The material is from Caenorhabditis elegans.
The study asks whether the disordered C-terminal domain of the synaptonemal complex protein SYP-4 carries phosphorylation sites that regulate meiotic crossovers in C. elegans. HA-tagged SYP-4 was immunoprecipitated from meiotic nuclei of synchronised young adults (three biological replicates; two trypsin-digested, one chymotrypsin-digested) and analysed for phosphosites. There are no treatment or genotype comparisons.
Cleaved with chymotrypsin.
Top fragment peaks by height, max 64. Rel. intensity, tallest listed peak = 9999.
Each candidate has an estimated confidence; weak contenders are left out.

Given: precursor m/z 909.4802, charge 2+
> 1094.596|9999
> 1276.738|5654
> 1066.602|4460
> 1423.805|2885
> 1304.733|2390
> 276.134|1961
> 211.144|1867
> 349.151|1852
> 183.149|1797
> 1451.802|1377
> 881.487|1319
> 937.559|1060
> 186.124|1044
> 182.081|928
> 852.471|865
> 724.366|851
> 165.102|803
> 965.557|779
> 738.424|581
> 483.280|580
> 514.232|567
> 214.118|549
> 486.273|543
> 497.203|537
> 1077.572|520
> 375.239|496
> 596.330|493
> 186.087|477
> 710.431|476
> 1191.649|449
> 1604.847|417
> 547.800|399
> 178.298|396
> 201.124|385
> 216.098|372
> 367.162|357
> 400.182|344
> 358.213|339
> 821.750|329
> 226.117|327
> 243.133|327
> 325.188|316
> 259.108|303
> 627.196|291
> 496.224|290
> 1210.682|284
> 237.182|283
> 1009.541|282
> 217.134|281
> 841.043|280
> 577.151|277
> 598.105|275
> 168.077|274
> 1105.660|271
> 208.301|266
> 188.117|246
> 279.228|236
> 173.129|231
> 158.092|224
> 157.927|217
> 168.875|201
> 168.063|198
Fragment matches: {"158.09": "int(QG-CO)", "182.08": "y1", "183.15": "int(PI-CO)", "186.09": "int(QG)", "186.12": "a2", "211.14": "int(PI)", "214.12": "b2", "243.13": "int(LE)", "276.13": "int(FQ)", "325.19": "int(PIN)", "349.15": "y3-H2O", "358.21": "int(PIF)", "367.16": "y3", "483.28": "b9^2", "486.27": "int(PIFQ)", "497.20": "y4-NH3", "514.23": "y4", "547.80": "b10^2", "596.33": "b11^2", "710.43": "a7", "724.37": "y6", "738.42": "b7", "852.47": "b8", "937.56": "a9", "965.56": "b9", "1066.60": "a10", "1077.57": "b10-NH3", "1094.60": "b10", "1191.65": "b11", "1276.74": "a12", "1304.73": "b12", "1423.81": "a13", "1451.80": "b13", "1604.85": "y14"}
Leading candidate: NVGTRPINLEPIFQGY (confidence 99%)
Modified residues: none
Intensity explained: 83%
Backbone bonds with an ion: 9 of 15
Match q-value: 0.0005
From protein: Keratin, type II cytoskeletal 2 epidermal (KRT2, P35908)
Position in protein: 217-232
Observed mass: 1816.946 Da
Specificity: one end was not made by the enzyme
Order not fixed by the main ion series: N1-V2, G3-I7, Q14-G15